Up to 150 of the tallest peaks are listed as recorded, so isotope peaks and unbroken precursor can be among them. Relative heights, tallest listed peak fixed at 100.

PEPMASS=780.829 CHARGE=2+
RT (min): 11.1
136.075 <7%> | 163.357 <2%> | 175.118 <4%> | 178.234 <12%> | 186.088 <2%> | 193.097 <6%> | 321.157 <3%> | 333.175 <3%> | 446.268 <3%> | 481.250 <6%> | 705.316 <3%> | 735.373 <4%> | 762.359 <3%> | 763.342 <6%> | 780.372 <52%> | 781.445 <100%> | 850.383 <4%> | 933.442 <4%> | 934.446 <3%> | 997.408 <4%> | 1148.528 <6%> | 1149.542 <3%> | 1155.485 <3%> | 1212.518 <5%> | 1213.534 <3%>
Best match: GAGYGSAM(ox)DSSDIGEK
ID confidence: 0.90
Also possible: none close
Mods: oxidation on M8
Calculated monoisotopic mass: 1559.6410 Da
Intensity explained: 12%
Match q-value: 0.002
Protein: Uncharacterized protein (I4F81_005687, A0ACC3BZ39)
Neutral mass: 1559.643 Da
Residues the ladder does not order: G1-G3, S6-A7, D9-D12, G14-K16
Annotated peaks:
ion	m/z
imm. Y	136.075
b3	186.088
y3	333.175
y4	446.268
y8	850.383
y9	997.408
y11	1155.485
y12	1212.518

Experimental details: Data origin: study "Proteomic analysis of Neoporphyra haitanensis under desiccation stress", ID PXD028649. Sample species: Pyropia haitanensis. Conditions of this sample: material: thalli; treatment: desiccation to 5% relative water content. Enzyme: trypsin. How were the spectra acquired? On Orbitrap Fusion Lumos, using HCD.